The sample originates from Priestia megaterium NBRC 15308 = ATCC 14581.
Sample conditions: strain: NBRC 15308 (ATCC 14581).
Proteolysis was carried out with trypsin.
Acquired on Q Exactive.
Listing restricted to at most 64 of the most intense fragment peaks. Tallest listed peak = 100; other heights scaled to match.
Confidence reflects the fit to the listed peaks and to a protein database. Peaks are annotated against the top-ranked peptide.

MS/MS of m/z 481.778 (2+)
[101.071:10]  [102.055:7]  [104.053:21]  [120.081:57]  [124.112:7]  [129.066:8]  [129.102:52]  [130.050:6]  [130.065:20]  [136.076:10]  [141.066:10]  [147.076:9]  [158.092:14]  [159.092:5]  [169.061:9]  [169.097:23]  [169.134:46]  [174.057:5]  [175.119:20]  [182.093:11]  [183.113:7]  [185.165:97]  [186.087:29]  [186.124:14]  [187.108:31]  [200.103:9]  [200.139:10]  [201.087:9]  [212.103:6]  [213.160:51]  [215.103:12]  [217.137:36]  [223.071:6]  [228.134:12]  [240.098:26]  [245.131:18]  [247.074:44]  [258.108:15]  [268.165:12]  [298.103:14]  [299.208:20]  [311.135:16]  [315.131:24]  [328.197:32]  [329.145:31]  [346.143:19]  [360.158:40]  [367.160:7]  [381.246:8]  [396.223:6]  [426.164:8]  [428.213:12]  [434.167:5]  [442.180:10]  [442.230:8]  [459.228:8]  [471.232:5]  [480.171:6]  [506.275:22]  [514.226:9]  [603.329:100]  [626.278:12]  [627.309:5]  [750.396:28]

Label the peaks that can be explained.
{"y1": 175.119, "y4": 506.275, "y5": 603.329, "y6": 750.396, "b2": 213.160, "y1-NH3": 158.092, "y4-NH3^2+": 245.131, "a2": 185.165, "imm. M": 104.053, "imm. F": 120.081}

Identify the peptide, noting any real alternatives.
VLFPSIMR
Chance of being right: 0.95
Other contenders: none

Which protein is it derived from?
adenine deaminase (BG04_2574, A0A0B6AIE3), residues 575 to 582.

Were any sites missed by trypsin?
The peptide contains none.

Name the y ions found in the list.
y1, y4, y5 and y6.